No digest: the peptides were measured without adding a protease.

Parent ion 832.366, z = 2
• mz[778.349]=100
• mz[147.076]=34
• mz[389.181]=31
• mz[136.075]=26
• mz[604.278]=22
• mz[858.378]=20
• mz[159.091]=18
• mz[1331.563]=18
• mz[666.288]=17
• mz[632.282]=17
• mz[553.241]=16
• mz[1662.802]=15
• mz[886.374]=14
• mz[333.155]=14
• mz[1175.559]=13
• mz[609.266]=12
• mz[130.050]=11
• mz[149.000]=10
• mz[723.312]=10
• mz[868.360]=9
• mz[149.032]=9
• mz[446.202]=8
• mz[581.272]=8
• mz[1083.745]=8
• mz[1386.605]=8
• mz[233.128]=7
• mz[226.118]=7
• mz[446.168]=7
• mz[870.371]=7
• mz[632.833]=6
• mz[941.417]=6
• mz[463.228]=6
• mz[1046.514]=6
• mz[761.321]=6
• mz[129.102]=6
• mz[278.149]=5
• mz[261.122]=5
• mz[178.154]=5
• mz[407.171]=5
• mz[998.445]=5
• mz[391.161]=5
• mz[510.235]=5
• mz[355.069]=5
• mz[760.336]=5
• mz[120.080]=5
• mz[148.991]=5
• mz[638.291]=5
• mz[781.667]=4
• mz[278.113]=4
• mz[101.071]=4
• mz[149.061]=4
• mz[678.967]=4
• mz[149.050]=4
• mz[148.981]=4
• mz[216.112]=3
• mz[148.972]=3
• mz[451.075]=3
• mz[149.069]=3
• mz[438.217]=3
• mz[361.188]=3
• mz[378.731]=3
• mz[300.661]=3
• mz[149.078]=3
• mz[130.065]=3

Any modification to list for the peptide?
The answer is no.

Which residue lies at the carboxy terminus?
Glutamine, symbol Q.

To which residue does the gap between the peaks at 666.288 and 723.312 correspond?
It works out to 57.024, which fits glycine (G) (residue mass 57.021).

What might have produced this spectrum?
1. GGYPYQGYPQYGWQ: 0.99

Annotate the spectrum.
y1: 147.076
y2: 333.155
y4: 553.241
y6: 778.349
y7: 941.417
y8: 998.445
y11: 1386.605
b3: 278.113
b6: 666.288
b7: 723.312
b8: 886.374
b12: 1331.563
y1-NH3: 130.050
y6-NH3: 761.321
b8-H2O: 868.360
a6: 638.291
a8: 858.378
int. PQ: 226.118
int. YP-CO: 233.128
int. YP: 261.122
int. PYQ: 389.181
int. YGW: 407.171
int. PYQG: 446.202
int. PYQGY: 609.266
int. PQYGW: 632.282
imm(Q): 101.071
imm(Y): 136.075
imm(W): 159.091

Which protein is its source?
Cysteine-rich and transmembrane domain-containing protein 1 (CYSTM1, Q32LK2), residues 45 to 58.

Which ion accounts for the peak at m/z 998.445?
The ion observed at m/z 998.445 is y8. It represents the last 8 residues (GYPQYGWQ), charge 1+.

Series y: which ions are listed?
y1, y2, y4, y6, y7, y8 and y11.